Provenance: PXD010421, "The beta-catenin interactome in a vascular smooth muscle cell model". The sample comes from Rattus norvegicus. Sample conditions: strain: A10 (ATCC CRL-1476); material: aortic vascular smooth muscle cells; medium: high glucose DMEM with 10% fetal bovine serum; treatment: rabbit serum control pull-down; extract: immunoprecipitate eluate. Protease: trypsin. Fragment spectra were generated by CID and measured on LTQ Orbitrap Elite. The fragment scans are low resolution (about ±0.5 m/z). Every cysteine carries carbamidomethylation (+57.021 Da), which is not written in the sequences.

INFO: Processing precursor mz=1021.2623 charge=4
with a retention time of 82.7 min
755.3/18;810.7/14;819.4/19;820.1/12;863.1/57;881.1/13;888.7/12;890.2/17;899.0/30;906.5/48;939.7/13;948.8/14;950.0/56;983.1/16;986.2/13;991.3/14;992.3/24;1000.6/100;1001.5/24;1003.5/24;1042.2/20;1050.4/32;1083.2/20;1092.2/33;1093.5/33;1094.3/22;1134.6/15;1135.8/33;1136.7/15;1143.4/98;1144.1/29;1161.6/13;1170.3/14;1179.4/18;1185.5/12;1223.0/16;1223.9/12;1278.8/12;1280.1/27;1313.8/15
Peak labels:
y12 1313.8
y15++ +QPV 819.4
y16++ +S 863.1
y17++ +S 906.5
y18++ +S 950.0
y19++ +T 1000.6
y20++ +V 1050.4
y22++ +VS 1143.4
y25++ +SSV 1280.1
b17++ 899.0
b18++ +V 948.8
b19++ +S 992.3
b21++ +VT 1092.2
b22++ +S 1135.8
b23++ +S 1179.4
b24++ +S 1223.0
Proposed sequence: TFPSVRQSSGLYSLSSVVSVTSSSQPVTCNVAHPATNTK as its M+1 isotope
How sure: 85%
Modified residues: only the fixed ones
Calculated mass: 4080.0222 Da
Matched intensity: 60%
Backbone bonds with an ion: 10 of 38
Neutral mass: 4081.020 Da (M+1 peak)
Order not fixed by the main ion series: T1-L14, S15-V17, Q25-V27, T28-K39